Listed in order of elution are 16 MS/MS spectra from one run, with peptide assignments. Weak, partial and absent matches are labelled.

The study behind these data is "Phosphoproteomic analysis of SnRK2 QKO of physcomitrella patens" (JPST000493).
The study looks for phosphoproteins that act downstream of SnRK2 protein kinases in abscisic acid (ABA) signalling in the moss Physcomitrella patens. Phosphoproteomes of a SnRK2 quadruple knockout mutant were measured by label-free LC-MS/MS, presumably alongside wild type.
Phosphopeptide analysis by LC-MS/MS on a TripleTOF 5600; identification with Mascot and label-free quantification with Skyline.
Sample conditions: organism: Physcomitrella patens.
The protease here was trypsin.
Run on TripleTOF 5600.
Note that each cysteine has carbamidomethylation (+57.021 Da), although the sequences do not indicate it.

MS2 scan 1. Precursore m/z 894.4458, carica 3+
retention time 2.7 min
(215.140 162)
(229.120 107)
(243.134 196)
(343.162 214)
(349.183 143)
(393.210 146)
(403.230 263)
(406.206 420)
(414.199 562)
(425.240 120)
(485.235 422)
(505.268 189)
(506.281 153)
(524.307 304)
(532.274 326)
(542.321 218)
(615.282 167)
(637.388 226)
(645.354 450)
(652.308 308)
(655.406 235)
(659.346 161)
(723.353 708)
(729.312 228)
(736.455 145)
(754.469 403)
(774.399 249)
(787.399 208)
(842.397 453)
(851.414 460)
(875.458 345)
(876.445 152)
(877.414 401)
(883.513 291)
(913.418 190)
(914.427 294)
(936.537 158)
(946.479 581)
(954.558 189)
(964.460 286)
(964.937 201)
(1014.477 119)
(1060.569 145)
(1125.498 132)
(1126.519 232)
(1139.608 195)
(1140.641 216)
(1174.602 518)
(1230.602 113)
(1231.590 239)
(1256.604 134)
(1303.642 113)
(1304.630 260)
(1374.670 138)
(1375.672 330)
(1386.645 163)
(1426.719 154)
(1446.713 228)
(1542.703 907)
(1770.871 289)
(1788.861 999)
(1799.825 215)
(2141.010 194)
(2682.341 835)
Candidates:
1. ELVSILVEAGQPVSS(ph)QLQAM(ox)VGSSR - tentative
2. ELVSILVEAGQPVS(ph)SQLQAM(ox)VGSSR - speculative
Fragment assignments under the best match:
a2	215.140
b2	243.134
y3	349.183
y4	406.206
y5	505.268
b5-18	524.307
b5	542.321
b6-18	637.388
y6	652.308
b6	655.406
y7-64	659.346
y7	723.353
b7-18	736.455
b7	754.469
y8	851.414
b8	883.513
b9-18	936.537
y9-18	946.479
b9	954.558
b11	1139.608
y14	1542.703

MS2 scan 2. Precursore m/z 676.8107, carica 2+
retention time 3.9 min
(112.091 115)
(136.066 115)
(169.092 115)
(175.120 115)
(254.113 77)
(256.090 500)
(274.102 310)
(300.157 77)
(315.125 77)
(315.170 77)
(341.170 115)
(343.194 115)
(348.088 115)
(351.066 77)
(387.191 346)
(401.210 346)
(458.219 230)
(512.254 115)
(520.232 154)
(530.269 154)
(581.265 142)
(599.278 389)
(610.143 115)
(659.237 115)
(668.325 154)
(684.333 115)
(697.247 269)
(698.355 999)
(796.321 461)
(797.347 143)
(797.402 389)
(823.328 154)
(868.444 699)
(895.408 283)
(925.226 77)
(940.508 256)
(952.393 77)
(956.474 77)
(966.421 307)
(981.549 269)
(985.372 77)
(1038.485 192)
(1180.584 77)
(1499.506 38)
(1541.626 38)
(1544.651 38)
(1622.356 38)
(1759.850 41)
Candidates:
1. DSALAVVS(ph)EPER - firm
Molecular formula: C53H90N15O24P | Theoretical neutral mass: 1351.6021 Da
Fragment assignments:
y1	175.120
b3-18	256.090
b3	274.102
internal SALA	343.194
b4	387.191
y3	401.210
b5	458.219
y4-18	512.254
y5-98	599.278
y5	697.247
y6-98	698.355
y6	796.321
y7-98	797.402
y8-98	868.444
y7	895.408
b9	952.393
y8	966.421
y9-98	981.549

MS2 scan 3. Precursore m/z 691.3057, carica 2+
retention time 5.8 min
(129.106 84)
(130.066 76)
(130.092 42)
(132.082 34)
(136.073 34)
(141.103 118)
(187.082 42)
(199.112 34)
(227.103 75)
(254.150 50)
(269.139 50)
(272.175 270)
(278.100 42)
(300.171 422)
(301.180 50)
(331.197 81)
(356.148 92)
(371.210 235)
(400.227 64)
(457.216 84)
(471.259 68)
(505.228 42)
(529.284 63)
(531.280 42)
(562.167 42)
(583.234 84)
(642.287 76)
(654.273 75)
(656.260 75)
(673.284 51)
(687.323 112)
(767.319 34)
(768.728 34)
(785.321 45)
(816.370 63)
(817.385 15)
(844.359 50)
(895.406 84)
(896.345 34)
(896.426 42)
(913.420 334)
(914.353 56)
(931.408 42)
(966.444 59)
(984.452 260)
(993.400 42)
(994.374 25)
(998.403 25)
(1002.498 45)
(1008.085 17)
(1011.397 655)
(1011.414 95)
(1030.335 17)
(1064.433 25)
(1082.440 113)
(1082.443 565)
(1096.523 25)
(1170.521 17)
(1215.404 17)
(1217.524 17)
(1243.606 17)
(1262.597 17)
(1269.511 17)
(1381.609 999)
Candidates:
1. LWAPEESAS(ph)PSK - good
Molecular formula: C58H89N14O23P | Theoretical neutral mass: 1380.5963 Da
Fragment assignments:
internal PE	227.103
a2	272.175
b2	300.171
y3	331.197
internal PEE	356.148
b3	371.210
y9-98^2	457.216
y5-98	471.259
y6	656.260
y7-98	687.323
y7	785.321
y8-98	816.370
y8-18	896.345
y9-98	913.420
y8	914.353
y10-98	984.452
y9-18	993.400
y9-17	994.374
y9	1011.397
y10-18	1064.433
y10	1082.440
y11-98	1170.521
parent	1381.609

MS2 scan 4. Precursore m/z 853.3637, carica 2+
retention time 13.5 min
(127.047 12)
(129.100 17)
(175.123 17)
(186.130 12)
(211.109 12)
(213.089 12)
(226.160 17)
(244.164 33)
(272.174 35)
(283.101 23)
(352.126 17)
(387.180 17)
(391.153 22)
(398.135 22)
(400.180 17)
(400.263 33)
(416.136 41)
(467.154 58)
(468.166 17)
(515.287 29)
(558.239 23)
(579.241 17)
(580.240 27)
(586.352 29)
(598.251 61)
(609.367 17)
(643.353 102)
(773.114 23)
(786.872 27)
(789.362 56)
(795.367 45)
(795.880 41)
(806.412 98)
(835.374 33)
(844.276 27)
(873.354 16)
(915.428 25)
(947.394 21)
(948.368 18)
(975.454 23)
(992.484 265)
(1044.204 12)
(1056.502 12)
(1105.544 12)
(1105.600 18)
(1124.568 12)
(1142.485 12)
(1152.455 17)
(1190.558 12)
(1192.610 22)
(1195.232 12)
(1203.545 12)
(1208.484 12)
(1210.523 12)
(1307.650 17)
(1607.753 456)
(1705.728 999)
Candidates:
1. S(ph)SGSDSIWYGADRPK - fair
2. SSGS(ph)DSIWYGADRPK - speculative
3. SS(ph)GSDSIWYGADRPK - speculative
Fragment assignments under the best match:
y2	244.164
y3	400.263
b5-98	416.136
y4	515.287
y6	643.353
y7	806.412
y8-17	975.454
y8	992.484
y9	1105.600
y10	1192.610
b12-98	1208.484
y11	1307.650

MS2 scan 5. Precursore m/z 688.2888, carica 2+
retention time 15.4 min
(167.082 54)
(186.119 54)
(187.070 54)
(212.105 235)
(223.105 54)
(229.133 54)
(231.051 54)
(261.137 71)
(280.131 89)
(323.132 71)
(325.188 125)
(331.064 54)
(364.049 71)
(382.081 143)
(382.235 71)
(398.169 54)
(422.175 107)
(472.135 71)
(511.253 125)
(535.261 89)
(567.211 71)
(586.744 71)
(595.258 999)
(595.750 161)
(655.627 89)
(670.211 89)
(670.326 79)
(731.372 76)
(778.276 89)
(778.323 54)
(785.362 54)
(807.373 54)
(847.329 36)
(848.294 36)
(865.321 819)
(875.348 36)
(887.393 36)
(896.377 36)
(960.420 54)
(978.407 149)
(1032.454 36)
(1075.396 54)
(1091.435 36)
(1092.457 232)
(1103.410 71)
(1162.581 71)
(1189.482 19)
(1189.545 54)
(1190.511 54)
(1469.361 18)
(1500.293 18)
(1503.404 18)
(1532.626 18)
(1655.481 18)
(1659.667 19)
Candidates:
1. GEPNISY(ph)ICSR - firm
Molecular formula: C54H87N16O22PS | Theoretical neutral mass: 1374.5639 Da
Fragment assignments:
b2	187.070
internal PNI	325.188
b4	398.169
y3	422.175
b5	511.253
y4	535.261
y9-17^2	586.744
y9^2	595.258
y6-18	847.329
y6-17	848.294
y6	865.321
y7	978.407
y8	1092.457

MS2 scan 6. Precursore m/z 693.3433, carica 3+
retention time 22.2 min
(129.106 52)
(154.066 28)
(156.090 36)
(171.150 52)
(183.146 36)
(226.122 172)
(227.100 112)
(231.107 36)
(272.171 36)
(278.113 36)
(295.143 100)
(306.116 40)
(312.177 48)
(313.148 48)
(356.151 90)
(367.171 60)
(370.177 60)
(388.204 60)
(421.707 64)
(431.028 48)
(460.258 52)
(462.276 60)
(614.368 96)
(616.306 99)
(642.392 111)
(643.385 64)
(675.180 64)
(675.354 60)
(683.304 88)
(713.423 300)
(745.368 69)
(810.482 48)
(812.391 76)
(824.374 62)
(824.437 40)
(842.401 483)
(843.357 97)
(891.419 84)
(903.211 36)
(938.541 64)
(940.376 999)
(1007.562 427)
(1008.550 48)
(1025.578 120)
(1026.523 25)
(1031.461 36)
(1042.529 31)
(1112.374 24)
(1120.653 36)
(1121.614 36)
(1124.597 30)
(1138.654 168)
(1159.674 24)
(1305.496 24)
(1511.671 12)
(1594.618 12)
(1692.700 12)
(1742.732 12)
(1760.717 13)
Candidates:
1. KVSEVVAPQSIPEEVS(ph)SGR - tentative
2. KVSEVVAPQSIPEEVSS(ph)GR - tentative
Fragment assignments under the best match:
internal PQ	226.122
internal PEE	356.151
y4-98	388.204
y8-98^2	421.707
y6-98	616.306
b6	642.392
y12^2	683.304
b7	713.423
y7-98	745.368
b8	810.482
y8-98	842.401
b9	938.541
y8	940.376
b10-18	1007.562
b10-17	1008.550
b10	1025.578
y10-98	1042.529
b11-18	1120.653
b11-17	1121.614
b11	1138.654

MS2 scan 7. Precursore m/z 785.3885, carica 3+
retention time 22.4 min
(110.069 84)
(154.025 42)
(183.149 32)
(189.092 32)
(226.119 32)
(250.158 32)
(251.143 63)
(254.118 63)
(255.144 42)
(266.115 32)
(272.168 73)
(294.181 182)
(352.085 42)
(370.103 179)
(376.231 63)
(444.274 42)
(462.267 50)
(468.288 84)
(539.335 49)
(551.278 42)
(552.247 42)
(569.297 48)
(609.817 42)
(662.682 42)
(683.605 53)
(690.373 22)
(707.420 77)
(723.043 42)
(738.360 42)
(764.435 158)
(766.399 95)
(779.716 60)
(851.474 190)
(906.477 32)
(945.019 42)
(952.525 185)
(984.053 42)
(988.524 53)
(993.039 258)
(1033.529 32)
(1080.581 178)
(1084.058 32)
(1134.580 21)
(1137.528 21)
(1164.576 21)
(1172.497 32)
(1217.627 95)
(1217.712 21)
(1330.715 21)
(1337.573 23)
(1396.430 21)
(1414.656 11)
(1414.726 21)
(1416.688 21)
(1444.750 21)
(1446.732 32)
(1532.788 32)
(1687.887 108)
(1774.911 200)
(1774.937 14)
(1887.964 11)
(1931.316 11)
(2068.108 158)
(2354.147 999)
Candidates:
1. S(ph)TTPISGVSNLHQTSGPAAPVPR - fair
2. STT(ph)PISGVSNLHQTSGPAAPVPR - speculative
3. ST(ph)TPISGVSNLHQTSGPAAPVPR - speculative
Fragment assignments under the best match:
imm(H)	110.069
internal GPA	226.119
y2-17	255.144
y2	272.168
internal PVP	294.181
b3-18	352.085
b3	370.103
y4	468.288
y5	539.335
b6-98	569.297
y7	707.420
y8	764.435
y15^2	766.399
parent-17^3	779.716
y9	851.474
y10	952.525
y20^2	993.039
y11	1080.581
b11	1137.528
y12	1217.627
y13	1330.715
y14	1444.750
y17	1687.887
y18	1774.911
y21-18	2068.108
parent	2354.147

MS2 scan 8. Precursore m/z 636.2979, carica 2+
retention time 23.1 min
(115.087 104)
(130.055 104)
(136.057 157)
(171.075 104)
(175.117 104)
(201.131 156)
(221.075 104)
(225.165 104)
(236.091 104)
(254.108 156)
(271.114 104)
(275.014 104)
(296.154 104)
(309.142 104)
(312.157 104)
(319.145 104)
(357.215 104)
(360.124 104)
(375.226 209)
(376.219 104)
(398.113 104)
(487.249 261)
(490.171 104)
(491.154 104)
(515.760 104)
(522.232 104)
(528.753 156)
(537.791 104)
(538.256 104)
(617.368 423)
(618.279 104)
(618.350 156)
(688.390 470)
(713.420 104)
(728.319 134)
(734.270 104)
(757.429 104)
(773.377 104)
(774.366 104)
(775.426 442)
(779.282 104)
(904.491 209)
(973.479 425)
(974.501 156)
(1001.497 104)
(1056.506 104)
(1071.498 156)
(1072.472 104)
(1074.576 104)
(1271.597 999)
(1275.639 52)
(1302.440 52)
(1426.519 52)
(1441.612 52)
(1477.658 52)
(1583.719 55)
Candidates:
1. VTS(ph)ESALESLR - good
Molecular formula: C49H87N14O23P | Theoretical neutral mass: 1270.5806 Da
Fragment assignments:
y1	175.117
y3	375.226
y4-17	487.249
y5	617.368
y6	688.390
y7-18	757.429
y7	775.426
y8	904.491
y9-98	973.479

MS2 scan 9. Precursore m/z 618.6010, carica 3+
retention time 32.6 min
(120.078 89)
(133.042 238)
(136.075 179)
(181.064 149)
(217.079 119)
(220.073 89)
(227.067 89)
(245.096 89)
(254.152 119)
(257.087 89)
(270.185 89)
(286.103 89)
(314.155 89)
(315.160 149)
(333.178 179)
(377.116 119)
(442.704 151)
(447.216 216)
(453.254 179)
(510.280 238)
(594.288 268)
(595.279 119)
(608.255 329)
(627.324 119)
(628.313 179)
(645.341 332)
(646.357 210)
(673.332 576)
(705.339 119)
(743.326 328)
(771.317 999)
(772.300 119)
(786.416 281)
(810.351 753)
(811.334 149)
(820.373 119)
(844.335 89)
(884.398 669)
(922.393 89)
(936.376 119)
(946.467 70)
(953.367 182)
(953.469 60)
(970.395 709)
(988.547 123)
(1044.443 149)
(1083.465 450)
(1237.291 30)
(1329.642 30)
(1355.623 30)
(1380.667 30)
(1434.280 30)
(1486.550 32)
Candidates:
1. RLS(ph)NGYLCSEFNEGK - firm
Molecular formula: C75H117N22O29PS | Theoretical neutral mass: 1852.7815 Da
Fragment assignments:
imm(C(cam))	133.042
imm(Y)	136.075
y3-18	315.160
y3	333.178
b7^2	442.704
y4	447.216
b4-98	453.254
b5-98	510.280
y5	594.288
b5	608.255
b6-98	673.332
a6	743.326
b6	771.317
b7-98	786.416
y7	810.351
b7	884.398
b8-98	946.467
y8-17	953.367
y8	970.395
b8	1044.443
y9	1083.465

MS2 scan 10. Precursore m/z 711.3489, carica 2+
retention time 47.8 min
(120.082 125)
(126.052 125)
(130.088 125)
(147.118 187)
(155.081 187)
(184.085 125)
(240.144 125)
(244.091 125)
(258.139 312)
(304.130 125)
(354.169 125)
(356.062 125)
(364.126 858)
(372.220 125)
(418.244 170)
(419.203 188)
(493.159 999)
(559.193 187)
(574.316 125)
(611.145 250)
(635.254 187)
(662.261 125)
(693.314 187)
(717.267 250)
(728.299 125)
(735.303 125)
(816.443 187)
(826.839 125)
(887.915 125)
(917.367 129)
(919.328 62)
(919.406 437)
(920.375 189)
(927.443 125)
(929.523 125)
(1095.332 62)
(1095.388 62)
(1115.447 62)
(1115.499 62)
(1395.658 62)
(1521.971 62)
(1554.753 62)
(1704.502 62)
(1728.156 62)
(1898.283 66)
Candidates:
1. (pyro)-QDHELELALDQK - firm
Molecular formula: C61H96N16O23 | Theoretical neutral mass: 1420.6834 Da
Fragment assignments:
y1-17	130.088
y2-17	258.139
b3	364.126
b4	493.159
y5	574.316
b6-18	717.267
b6	735.303
y7	816.443
b8	919.406
y8	929.523

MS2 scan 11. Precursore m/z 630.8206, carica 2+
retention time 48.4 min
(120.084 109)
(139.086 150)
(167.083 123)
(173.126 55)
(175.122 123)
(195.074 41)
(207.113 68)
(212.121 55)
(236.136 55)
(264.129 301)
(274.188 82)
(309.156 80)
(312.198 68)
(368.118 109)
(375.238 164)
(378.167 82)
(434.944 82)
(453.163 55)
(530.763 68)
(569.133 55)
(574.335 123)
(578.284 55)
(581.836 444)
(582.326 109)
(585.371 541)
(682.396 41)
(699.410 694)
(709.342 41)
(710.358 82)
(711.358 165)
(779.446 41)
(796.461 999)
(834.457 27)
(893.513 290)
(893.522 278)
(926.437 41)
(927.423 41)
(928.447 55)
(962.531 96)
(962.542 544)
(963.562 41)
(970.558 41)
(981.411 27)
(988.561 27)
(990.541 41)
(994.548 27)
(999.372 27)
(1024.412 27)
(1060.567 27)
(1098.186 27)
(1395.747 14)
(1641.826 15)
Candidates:
1. SLS(ph)PPNPLTVR - firm
Molecular formula: C52H90N15O19P | Theoretical neutral mass: 1259.6275 Da
Fragment assignments:
a2	173.126
y1	175.122
y2	274.188
internal PPN	309.156
b3	368.118
y3	375.238
y9^2	530.763
b6-98	578.284
parent-98^2	581.836
y5	585.371
y6-17	682.396
y6	699.410
y7-17	779.446
y7	796.461
y8	893.522
y9-98	962.542
b10-98	988.561

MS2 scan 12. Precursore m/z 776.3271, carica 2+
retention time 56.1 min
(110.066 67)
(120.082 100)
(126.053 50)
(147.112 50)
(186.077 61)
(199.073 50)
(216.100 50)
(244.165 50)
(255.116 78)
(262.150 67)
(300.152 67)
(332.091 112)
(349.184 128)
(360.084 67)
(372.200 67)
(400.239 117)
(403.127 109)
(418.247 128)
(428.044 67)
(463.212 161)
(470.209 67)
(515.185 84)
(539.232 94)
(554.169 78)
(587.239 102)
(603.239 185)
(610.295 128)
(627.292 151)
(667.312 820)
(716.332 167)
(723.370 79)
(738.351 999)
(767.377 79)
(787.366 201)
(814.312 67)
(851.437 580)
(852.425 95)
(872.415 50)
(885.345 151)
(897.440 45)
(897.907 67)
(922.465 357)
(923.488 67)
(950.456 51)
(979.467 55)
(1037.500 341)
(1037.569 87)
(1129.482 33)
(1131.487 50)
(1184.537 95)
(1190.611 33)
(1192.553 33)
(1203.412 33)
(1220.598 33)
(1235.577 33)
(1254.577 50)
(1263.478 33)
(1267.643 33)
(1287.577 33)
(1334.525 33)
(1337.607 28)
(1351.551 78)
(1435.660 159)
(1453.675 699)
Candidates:
1. SLS(ph)M(ox)DALAGFNSSR - fair
2. S(ph)LSM(ox)DALAGFNSSR - speculative
Fragment assignments under the best match:
imm(F)	120.082
y2	262.150
y3	349.184
b6-98	603.239
y5	610.295
y12-98^2	627.292
y6	667.312
b7-98	716.332
y7	738.351
b8-98	787.366
b7	814.312
y8	851.437
b8	885.345
y9	922.465
y10	1037.500
y11	1184.537
b12-98	1192.553
y12-17	1334.525
y12	1351.551

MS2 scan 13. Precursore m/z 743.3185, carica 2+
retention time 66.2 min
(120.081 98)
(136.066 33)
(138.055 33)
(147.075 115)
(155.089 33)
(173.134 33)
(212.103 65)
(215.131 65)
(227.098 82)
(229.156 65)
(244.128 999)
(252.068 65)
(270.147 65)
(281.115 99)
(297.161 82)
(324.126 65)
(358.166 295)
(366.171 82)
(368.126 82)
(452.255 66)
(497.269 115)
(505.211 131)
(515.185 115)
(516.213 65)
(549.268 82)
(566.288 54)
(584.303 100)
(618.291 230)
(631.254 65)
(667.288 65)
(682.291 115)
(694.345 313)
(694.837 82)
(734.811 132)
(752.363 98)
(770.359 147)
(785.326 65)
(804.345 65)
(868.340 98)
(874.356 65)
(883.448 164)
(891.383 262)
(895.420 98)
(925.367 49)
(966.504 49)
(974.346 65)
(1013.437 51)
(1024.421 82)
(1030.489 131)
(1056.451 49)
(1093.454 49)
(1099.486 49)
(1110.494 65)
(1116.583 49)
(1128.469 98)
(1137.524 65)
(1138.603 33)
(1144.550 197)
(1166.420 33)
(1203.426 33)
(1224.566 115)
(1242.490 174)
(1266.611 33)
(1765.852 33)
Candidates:
1. NSLS(ph)LSDALM(ox)NPQ - fair
2. NS(ph)LSLSDALM(ox)NPQ - speculative
Fragment assignments under the best match:
y1	147.075
internal NP	212.103
y2-17	227.098
y2	244.128
b3-18	297.161
y3	358.166
b5-98	497.269
y4	505.211
b6-98	584.303
y5	618.291
b6	682.291
parent-17^2	734.811
b8-98	770.359
y7	804.345
b8	868.340
y8-17	874.356
b9-98	883.448
y8	891.383
b10-98	1030.489
b10	1128.469
b11-98	1144.550
b11	1242.490

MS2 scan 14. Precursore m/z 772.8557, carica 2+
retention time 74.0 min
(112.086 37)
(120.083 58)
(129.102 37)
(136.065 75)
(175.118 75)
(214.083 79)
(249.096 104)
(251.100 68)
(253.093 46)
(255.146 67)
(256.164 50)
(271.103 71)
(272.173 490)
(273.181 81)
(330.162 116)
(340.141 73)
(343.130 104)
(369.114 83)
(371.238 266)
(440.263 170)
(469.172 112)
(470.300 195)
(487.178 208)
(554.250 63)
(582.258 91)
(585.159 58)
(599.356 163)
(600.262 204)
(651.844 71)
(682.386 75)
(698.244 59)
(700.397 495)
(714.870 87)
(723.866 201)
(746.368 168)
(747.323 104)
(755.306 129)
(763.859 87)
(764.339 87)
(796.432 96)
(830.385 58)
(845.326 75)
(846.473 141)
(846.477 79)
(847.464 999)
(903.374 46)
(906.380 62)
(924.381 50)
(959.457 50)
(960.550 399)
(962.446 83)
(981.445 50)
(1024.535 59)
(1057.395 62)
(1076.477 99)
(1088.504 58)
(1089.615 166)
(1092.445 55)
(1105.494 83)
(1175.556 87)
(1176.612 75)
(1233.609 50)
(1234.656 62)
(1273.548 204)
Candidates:
1. SGS(ph)GSEIFTEVVPR - fair
2. S(ph)GSGSEIFTEVVPR - speculative
3. SGSGS(ph)EIFTEVVPR - speculative
Fragment assignments under the best match:
imm(R-17)	112.086
imm(F)	120.083
y1	175.118
b3-98	214.083
y2-17	255.146
b4-98	271.103
y2	272.173
y3	371.238
y4	470.300
b6-98	487.178
b6	585.159
y5	599.356
b7-98	600.262
y12-98^2	651.844
y6-18	682.386
b7	698.244
y6	700.397
parent-98^2	723.866
b8-98	747.323
parent-18^2	763.859
parent-17^2	764.339
y7	847.464
y8	960.550
b10-18	1057.395
b11-98	1076.477
y9	1089.615
b12-98	1175.556
y10	1176.612
b12	1273.548

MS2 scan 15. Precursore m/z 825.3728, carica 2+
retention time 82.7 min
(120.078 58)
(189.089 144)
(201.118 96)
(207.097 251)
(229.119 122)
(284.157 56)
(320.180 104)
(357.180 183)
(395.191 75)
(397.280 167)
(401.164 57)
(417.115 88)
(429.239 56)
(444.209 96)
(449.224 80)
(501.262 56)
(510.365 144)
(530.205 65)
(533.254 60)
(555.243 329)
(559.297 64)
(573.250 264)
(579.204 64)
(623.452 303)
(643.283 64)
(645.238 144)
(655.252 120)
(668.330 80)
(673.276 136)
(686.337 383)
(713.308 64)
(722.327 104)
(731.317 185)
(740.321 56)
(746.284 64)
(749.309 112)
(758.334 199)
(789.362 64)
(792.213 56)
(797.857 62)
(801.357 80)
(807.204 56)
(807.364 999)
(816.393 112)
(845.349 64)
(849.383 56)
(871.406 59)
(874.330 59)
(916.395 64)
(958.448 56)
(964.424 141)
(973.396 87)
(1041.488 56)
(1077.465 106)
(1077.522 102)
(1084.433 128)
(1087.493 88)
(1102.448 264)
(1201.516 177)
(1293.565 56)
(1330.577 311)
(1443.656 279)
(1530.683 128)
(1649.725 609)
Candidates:
1. DLQSEIDDGEVEIST - firm
Molecular formula: C67H108N16O32 | Theoretical neutral mass: 1648.7316 Da
Fragment assignments:
y2-18	189.089
y2	207.097
b2	229.119
y3	320.180
b3	357.180
internal IDDG	401.164
b4	444.209
y4	449.224
b5-18	555.243
b5	573.250
b6-18	668.330
b6	686.337
b7	801.357
y8	849.383
b8	916.395
y9	964.424
b9	973.396
b10-18	1084.433
b10	1102.448
b11	1201.516
y12	1293.565
b12	1330.577
b13	1443.656
b14	1530.683

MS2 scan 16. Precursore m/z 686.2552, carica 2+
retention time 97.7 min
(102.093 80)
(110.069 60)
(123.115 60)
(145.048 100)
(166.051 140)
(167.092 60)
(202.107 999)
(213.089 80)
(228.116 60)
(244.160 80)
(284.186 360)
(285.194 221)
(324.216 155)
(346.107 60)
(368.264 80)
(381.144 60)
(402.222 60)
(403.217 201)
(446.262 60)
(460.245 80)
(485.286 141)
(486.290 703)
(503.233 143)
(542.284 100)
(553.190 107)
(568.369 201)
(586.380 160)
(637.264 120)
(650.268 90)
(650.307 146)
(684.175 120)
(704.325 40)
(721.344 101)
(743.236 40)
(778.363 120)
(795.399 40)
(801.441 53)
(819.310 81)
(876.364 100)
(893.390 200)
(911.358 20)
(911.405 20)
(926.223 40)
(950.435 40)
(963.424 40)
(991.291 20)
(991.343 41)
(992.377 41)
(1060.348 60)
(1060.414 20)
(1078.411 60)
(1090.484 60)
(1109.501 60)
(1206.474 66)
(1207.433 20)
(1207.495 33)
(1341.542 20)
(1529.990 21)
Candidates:
1. RNYS(ph)FAGDSQM(ox) - firm
Molecular formula: C53H79N16O23PS | Theoretical neutral mass: 1370.4962 Da
Fragment assignments:
y1	166.051
y3	381.144
b4-98	503.233
y5	553.190
parent-98^2	637.264
b5-98	650.307
b6-98	721.344
b7-98	778.363
b6	819.310
b8-98	893.390
b9	1078.411
b10	1206.474